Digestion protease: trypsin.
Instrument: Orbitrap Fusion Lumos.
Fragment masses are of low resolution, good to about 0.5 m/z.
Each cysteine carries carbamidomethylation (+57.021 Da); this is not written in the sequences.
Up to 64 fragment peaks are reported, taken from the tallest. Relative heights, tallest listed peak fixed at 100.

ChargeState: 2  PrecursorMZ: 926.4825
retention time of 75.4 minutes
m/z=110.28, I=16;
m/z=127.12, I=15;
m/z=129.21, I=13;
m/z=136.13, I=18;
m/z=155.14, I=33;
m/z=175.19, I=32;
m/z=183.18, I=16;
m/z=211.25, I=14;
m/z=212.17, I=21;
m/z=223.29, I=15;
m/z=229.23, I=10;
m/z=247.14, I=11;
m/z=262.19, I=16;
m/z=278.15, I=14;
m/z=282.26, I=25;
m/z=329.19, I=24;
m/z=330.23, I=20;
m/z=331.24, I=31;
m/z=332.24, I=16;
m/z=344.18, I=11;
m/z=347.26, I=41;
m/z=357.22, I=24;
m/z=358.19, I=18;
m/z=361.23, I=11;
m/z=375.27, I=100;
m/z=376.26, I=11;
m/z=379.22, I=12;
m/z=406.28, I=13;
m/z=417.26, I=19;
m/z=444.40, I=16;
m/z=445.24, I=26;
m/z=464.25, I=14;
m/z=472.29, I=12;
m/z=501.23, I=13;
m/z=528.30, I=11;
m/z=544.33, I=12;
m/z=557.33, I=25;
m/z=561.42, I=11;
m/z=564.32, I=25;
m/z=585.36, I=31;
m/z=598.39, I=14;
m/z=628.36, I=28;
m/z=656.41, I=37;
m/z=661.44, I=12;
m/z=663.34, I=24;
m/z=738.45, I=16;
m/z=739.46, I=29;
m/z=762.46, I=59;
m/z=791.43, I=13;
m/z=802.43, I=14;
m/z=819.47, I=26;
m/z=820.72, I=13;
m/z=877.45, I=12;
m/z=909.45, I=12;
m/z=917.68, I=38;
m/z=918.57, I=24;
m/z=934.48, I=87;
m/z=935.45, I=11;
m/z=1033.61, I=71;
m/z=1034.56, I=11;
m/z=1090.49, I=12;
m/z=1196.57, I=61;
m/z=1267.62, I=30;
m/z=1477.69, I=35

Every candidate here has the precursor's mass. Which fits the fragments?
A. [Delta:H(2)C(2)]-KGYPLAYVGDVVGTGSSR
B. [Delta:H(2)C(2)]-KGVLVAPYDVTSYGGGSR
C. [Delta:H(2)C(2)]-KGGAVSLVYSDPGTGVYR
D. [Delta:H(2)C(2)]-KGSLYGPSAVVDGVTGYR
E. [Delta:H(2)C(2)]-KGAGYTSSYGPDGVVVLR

A, i.e. [Delta:H(2)C(2)]-KGYPLAYVGDVVGTGSSR. Per candidate, the matched b and y ions number 23 for A, 9 for B, 7 for C, 5 for D and 6 for E.

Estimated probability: 0.85
Fragment assignments:
375.27	b3
934.48	y10
1033.61	y11
1196.57	y12
762.46	y8
347.26	a3
917.68	precursor-H2O²⁺
656.41	b6
1477.69	y15
155.14	b1
175.19	y1
585.36	b5
331.24	y3-H2O
1267.62	y13
739.46	y15²⁺
628.36	a6
819.47	b7
564.32	y6
557.33	a5
357.22	b3-H2O
918.57	b8
663.34	y7
212.17	b2
136.13	imm. Y
262.19	y2
127.12	a1
802.43	b7-NH3
791.43	a7
406.28	y4
472.29	b4
1090.49	b10
877.45	y9
1034.56	y11 iso1
935.45	y10 iso1
376.26	b3 iso1